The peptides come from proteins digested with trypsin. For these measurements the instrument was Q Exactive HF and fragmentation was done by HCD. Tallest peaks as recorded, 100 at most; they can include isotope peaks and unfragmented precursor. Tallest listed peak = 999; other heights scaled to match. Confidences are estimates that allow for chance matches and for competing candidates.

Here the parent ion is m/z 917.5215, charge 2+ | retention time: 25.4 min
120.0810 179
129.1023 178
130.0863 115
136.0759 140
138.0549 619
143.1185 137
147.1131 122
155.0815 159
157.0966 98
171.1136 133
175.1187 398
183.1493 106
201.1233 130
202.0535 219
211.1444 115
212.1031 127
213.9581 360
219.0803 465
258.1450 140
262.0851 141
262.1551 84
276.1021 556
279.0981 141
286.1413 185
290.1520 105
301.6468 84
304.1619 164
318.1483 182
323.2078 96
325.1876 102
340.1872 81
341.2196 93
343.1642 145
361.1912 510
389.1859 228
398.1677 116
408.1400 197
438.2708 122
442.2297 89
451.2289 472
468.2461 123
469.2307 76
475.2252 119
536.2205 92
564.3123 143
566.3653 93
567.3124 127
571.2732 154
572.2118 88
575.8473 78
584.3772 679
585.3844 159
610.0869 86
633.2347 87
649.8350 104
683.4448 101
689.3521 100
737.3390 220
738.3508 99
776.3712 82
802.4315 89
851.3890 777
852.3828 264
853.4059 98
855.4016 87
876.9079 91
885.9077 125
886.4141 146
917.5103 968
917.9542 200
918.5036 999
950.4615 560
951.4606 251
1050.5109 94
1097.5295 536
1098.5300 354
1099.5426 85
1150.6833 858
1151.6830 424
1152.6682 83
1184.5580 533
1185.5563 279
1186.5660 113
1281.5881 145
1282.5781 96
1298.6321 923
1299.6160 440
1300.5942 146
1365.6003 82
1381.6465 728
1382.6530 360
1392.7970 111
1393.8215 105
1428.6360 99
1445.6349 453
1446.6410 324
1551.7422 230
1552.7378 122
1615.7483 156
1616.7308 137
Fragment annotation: 147.1131 y1 +K, 584.3772 y5, 683.4448 y6 +V, 1150.6833 y10, 575.8473 y10^2+, 286.1413 b3 +GDL, 343.1642 b4 +G, 442.2297 b5 +V, 571.2732 b6 +E, 129.1023 y1-H2O, 130.0863 y1-NH3, 258.1450 a3, 585.3844 y5 isotope, 1151.6830 y10 isotope
Best hit: GDLGVELPLEQVPLVQK
Est. probability: 0.90
Mods: none
Chemical formula: C83H140N20O26
Calculated mass: 1833.0248 Da
Precursor mass error: +2.0 ppm
Share of listed intensity explained: 15%
Bonds covered: 8 of 16
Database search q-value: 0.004
Observed mass: 1833.028 Da